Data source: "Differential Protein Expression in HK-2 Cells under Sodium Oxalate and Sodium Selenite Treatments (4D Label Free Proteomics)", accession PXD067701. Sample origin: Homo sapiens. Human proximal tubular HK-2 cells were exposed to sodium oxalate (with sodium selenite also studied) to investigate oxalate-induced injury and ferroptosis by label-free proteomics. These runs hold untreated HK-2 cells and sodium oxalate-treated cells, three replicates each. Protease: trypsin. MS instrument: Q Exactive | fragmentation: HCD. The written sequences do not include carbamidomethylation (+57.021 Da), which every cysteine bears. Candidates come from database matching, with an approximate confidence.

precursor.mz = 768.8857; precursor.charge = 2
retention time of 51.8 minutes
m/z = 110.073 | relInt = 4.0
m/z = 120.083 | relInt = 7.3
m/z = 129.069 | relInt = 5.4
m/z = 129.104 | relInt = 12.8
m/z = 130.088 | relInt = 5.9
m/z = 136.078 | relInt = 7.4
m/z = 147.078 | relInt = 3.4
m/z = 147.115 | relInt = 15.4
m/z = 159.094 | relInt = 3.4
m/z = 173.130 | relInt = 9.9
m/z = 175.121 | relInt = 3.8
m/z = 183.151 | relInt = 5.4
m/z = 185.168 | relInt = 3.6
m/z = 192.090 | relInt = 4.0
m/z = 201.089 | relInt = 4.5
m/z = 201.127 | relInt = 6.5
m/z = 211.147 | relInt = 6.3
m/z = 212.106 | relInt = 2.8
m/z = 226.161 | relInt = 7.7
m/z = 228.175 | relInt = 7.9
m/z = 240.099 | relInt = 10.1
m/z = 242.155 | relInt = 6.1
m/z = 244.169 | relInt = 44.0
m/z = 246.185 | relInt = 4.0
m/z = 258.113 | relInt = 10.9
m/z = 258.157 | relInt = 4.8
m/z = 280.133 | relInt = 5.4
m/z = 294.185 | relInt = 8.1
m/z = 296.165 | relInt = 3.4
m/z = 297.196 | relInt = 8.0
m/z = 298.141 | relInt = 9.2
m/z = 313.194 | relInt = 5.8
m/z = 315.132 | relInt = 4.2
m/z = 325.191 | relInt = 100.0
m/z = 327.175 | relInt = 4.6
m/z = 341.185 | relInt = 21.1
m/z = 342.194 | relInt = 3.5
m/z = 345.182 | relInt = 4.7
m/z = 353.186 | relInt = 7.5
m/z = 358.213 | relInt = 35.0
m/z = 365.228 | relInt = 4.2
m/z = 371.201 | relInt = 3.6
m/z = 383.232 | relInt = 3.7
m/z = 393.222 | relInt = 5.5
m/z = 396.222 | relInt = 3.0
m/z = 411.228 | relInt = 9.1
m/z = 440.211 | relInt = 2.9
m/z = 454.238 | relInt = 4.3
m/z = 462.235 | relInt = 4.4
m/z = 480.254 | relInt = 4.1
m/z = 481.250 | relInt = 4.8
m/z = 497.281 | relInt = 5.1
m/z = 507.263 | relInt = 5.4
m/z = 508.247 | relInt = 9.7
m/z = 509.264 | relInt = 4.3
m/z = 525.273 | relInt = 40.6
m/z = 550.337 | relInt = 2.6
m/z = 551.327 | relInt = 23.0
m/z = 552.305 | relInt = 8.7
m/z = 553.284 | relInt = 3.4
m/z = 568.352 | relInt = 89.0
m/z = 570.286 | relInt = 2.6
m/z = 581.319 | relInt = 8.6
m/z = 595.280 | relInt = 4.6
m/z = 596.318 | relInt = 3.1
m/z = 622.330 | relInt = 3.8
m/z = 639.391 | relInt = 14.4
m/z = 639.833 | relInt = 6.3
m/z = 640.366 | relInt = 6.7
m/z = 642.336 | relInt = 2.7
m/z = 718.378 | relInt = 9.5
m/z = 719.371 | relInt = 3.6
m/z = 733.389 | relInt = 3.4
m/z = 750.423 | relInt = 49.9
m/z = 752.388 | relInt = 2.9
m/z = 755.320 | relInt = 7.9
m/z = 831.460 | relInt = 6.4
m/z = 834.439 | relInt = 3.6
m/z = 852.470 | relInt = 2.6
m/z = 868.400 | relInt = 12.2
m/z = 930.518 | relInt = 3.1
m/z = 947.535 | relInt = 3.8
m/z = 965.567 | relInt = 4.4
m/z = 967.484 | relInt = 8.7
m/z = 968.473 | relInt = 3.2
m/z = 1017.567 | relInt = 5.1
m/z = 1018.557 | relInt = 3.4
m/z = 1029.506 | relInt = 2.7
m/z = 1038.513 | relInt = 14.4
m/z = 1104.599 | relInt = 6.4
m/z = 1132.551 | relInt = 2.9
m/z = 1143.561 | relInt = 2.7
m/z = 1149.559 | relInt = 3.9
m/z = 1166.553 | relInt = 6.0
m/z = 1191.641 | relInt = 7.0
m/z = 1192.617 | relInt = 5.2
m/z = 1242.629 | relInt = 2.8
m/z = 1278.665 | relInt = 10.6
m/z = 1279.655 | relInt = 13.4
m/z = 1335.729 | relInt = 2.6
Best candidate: EQLQAVLCSTMEK
Estimated probability: 0.90
Modified residues: only the fixed ones; Chemical formula: C63H109N17O23S2; Calculated monoisotopic mass: 1535.7324 Da; Taxon: Homo sapiens; Neutral mass: 1535.757 Da
Fragment annotation: y1 147.115 | y4 508.247 | y5 595.280 | y6 755.320 | y7 868.400 | y8 967.484 | y9 1038.513 | y10 1166.553 | y11 1279.655 | b2 258.113 | b3 371.201 | b5 570.286 | b9 1029.506 | y1-H2O 129.104 | y1-NH3 130.088 | y10-NH3 1149.559 | b2-H2O 240.099 | b3-H2O 353.186 | b4-H2O 481.250